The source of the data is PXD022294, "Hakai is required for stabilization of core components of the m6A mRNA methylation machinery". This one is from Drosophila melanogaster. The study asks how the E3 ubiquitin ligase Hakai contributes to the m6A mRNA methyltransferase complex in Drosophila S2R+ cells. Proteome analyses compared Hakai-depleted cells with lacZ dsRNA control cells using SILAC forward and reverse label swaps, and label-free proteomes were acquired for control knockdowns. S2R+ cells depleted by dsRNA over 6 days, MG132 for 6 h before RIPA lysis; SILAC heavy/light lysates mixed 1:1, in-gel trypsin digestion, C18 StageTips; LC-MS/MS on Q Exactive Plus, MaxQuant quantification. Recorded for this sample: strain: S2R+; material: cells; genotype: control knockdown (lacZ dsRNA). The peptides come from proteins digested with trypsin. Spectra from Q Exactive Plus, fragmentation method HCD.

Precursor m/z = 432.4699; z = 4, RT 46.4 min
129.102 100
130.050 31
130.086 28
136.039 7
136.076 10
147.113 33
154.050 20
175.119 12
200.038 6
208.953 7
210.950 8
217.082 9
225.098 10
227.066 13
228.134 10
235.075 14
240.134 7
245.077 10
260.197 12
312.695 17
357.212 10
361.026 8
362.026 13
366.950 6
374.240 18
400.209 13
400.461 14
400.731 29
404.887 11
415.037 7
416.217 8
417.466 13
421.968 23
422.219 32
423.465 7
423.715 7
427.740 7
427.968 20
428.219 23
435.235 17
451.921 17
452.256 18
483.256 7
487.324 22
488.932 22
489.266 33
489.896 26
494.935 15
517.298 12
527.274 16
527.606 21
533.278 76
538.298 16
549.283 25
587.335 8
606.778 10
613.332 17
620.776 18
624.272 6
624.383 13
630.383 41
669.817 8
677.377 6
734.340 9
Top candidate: [Acetyl]-SDEKKGGETEHINLK (confidence 0.99)
Chemical formula: C72H119N21O28
Backbone bonds with an ion: 11 of 14
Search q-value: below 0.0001
Organism: Drosophila melanogaster
Precursor neutral mass: 1725.850 Da
Order not shown by the fragments: G6-E8, T9-E10
Annotation: 147.113 is y1+, 260.197 is y2+, 374.240 is y3+, 487.324 is y4+, 624.383 is y5+, 312.695 is y5++, 427.740 is y7++, 549.283 is y10++, 613.332 is y11++, 677.377 is y12++, 451.921 is y12+++, 494.935 is y13+++, 533.278 is y14+++, 400.209 is y14++++, 130.050 is b1+, 245.077 is b2+, 620.776 is b11++, 734.340 is b13++, 489.896 is b13+++, 129.102 is y1-H2O+, 130.086 is y1-NH3+, 357.212 is y3-NH3+, 483.256 is y8-H2O++, 227.066 is b2-H2O+, 217.082 is a2+, 427.968 is precursor-H2O++++, 228.134 is internal IN, 400.461 is y14++++ iso1, 428.219 is precursor-H2O++++ iso1, 452.256 is y12+++ iso1